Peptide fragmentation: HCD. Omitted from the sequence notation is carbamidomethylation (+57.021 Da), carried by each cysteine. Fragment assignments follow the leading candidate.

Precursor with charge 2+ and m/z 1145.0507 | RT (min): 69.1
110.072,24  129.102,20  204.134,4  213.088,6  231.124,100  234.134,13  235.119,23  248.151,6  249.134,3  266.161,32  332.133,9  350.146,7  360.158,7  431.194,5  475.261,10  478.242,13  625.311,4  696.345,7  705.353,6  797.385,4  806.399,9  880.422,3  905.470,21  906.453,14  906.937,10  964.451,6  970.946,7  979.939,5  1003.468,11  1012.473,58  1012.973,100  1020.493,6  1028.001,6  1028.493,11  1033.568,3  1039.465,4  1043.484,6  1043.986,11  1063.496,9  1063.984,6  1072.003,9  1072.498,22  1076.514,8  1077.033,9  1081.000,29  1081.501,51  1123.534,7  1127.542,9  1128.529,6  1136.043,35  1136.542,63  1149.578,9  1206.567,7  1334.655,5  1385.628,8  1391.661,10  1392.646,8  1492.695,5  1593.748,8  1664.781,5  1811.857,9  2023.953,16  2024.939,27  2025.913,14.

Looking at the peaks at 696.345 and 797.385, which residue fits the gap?
A residue mass of 101.048, that of threonine (T), matches the observed gap of 101.040.

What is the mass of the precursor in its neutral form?
With 1.00728 as the proton mass, (m/z − 1.00728) × 2 = 2288.087 Da.

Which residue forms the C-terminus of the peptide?
The residue is lysine (K).

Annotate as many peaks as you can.
- y2, 204.134
- y4, 475.261
- y6, 705.353
- y7, 806.399
- y8, 905.470
- y9, 1020.493
- y10, 1206.567
- y11, 1334.655
- y12, 1391.661
- y13, 1492.695
- y14, 1593.748
- y15, 1664.781
- y16, 1811.857
- y18, 2023.953
- y18²⁺, 1012.473
- y19²⁺, 1081.000
- b2, 266.161
- b4, 478.242
- b5, 625.311
- b6, 696.345
- b7, 797.385
- b18²⁺, 1043.484
- b19²⁺, 1072.003
- y1-H2O, 129.102
- y9-NH3, 1003.468
- y19-NH3²⁺, 1072.498
- b2-H2O, 248.151
- b2-NH3, 249.134
- b8-H2O, 880.422
- b19-NH3²⁺, 1063.496
- p-H2O²⁺, 1136.043
- p-NH3²⁺, 1136.542
- int(PD), 213.088
- int(HP), 235.119
- int(HPD), 350.146
- int(PDF), 360.158
- int(PDFA), 431.194
- imm. H, 110.072
- y18²⁺ iso1, 1012.973
- b18²⁺ iso1, 1043.986
- y19²⁺ iso1, 1081.501
- y18 iso1, 2024.939

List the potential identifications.
KHPDFATTGQWDVTTERDGK (0.99)

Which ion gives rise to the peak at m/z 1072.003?
m/z 1072.003 is labelled b19²⁺, which refers to the first 19 residues (KHPDFATTGQWDVTTERDG), charge 2+.

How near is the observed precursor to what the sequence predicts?
The calculated m/z is 1145.0484, so the error is +2.0 ppm.